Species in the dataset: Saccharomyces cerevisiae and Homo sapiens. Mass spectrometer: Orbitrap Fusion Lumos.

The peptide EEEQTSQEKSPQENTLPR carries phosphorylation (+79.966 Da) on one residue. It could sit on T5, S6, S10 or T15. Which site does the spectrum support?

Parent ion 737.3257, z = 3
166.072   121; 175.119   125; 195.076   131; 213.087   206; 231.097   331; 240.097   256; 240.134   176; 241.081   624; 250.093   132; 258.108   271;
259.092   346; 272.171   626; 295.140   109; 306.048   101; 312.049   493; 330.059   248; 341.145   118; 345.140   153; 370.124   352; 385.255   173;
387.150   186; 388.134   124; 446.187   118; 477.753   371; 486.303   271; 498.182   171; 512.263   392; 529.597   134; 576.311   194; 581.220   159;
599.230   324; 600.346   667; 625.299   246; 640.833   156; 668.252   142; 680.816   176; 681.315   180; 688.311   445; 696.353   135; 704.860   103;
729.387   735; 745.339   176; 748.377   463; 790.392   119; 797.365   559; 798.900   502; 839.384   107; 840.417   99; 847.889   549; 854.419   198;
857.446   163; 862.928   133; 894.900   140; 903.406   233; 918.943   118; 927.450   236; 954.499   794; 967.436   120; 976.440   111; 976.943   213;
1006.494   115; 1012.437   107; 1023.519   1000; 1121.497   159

Take y10++ at 625.299 and y9 at 1121.497: this evidence fits S10 and not S6. y10++ at 625.299, y13++ at 797.365 and y9 at 1121.497 can be explained by S10 but not by T5. A modification at S10 accounts for y5 at 600.346, y6 at 729.387 and y8 at 954.499, whereas one at T15 does not. Site: S10. Peptide: EEEQTSQEKS[Phospho]PQENTLPR.

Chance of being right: 99%
Identified fragments: y1 at 175.119; a2 at 231.097; internal-EQ-H2O at 240.097; b2-H2O at 241.081; internal-EQ at 258.108; b2 at 259.092; y2 at 272.171; internal-SQE at 345.140; b3-H2O at 370.124; y3 at 385.255; internal-EEQ at 387.150; b3 at 388.134; internal-EQTS at 446.187; y8++ at 477.753; y4 at 486.303; b4-H2O at 498.182; y9-H3PO4++ at 512.263; y10-H3PO4++ at 576.311; b5-H2O at 599.230; y5 at 600.346; y10++ at 625.299; y11-H3PO4++ at 640.833; b11-H2O++ at 668.252; y11-H2O++ at 680.816; y11-H2O++ isotope at 681.315; y12-H3PO4++ at 704.860; y6 at 729.387; y12-NH3++ at 745.339; y13-H3PO4++ at 748.377; y13++ at 797.365; y14-H3PO4++ at 798.900; y14-NH3++ at 839.384; y7-NH3 at 840.417; y14++ at 847.889; y7 at 857.446; y15-H3PO4++ at 862.928; y15-NH3++ at 903.406; y16-H3PO4++ at 927.450; y8 at 954.499; y16-H2O++ at 967.436; y16++ at 976.440; y16++ isotope at 976.943; y9-H3PO4 at 1023.519; y9 at 1121.497